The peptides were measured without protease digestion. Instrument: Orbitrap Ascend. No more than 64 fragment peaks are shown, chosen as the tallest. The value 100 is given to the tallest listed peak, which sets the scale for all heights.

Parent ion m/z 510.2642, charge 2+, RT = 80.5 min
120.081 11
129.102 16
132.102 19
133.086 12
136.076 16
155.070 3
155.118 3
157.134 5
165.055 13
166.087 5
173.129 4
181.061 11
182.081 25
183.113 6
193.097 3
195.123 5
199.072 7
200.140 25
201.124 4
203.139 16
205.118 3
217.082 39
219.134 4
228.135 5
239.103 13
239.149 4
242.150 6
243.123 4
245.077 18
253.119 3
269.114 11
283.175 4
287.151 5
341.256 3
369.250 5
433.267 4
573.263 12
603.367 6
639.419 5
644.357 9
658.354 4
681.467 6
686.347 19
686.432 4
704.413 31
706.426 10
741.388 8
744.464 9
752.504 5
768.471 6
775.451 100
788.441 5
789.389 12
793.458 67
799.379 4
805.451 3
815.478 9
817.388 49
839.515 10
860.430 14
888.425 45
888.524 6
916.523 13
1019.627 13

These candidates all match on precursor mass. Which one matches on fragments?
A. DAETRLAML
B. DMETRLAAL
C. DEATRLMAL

DEATRLMAL, option C. Counting the matched b and y ions gives 6 for A, 4 for B and 10 for C.

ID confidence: 99%
Matched peaks: {"y1": 132.102, "y2": 203.139, "y5": 603.367, "y6": 704.413, "y7": 775.451, "b2": 245.077, "b5": 573.263, "b6": 686.347, "b7": 817.388, "b8": 888.425, "b7-H2O": 799.379, "a2": 217.082, "a6": 658.354, "a7": 789.389, "a8": 860.430}